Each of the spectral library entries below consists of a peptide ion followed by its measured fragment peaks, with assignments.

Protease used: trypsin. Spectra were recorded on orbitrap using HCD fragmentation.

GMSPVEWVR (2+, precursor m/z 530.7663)
128.094|19.71, 129.102|32.96
131.593|16.48, 133.061|47.05
134.594|15.36, 136.076|27.98
156.090|28.93, 157.096|19.48
159.113|29.76, 161.075|40.55 a2
169.133|27.39, 187.145|35.86
189.070|29.79 b2, 197.131|21.02
215.139|23.83, 226.460|100.00
295.193|16.43, 393.218|57.32 y6^2
421.808|18.04, 427.731|31.37 y7-18^2
460.269|27.05 y3, 522.705|25.34
589.307|62.30 y4, 590.325|30.47
688.377|47.88 y5, 733.353|27.27
785.424|48.90 y6, 872.460|51.37 y7
978.808|16.35
Confidence: very high